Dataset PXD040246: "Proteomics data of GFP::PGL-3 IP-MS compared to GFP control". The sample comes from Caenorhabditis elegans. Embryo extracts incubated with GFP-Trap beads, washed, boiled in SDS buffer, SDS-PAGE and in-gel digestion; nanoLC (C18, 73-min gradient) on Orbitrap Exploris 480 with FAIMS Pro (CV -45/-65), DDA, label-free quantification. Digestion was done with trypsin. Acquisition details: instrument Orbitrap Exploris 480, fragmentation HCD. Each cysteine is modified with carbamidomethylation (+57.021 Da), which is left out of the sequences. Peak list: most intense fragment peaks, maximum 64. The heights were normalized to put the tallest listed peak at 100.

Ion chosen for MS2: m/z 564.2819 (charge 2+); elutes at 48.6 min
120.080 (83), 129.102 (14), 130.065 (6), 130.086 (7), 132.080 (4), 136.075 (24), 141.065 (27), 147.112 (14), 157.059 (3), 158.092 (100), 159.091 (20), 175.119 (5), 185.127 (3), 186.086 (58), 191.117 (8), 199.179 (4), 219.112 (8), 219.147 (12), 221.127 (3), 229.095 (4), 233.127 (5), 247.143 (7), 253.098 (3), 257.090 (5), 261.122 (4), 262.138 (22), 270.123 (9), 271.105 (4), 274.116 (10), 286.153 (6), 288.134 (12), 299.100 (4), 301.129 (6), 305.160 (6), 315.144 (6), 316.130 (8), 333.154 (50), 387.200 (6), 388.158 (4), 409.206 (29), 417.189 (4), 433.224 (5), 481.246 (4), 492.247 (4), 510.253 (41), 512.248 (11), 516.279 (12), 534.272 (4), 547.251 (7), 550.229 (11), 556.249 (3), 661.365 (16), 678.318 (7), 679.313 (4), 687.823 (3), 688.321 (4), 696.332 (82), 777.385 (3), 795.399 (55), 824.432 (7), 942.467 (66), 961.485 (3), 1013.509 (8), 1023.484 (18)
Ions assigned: 147.112 y1; 262.138 y2; 409.206 y3; 510.253 y4; 696.332 y5; 795.399 y6; 942.467 y7; 1013.509 y8; 186.086 b2; 333.154 b3; 129.102 y1-H2O; 130.086 y1-NH3; 492.247 y4-H2O; 678.318 y5-H2O; 777.385 y6-H2O; 315.144 b3-H2O; 316.130 b3-NH3; 158.092 a2; 305.160 a3; 191.117 int AF-CO; 219.112 int AF; 219.147 int FV-CO; 247.143 int FV; 270.123 int WT-H2O; 286.153 int VW; 288.134 int WT; 387.200 int VWT; 433.224 int FVW; 534.272 int FVWT; 550.229 int WTFD; 120.080 imm. F; 159.091 imm. W
Sequence: NAFVWTFDK (prob. 0.99)
Formula: C55H74N12O14 | Calculated mass: 1126.5447 Da | Error: +4.0 ppm | Bonds covered: 8 of 8 | From protein: Actin-related protein 2/3 complex subunit (arx-3, A0A3P6PCS5) | Residues: 81-89 | Taxon: Caenorhabditis elegans | Stretches of unproven order: none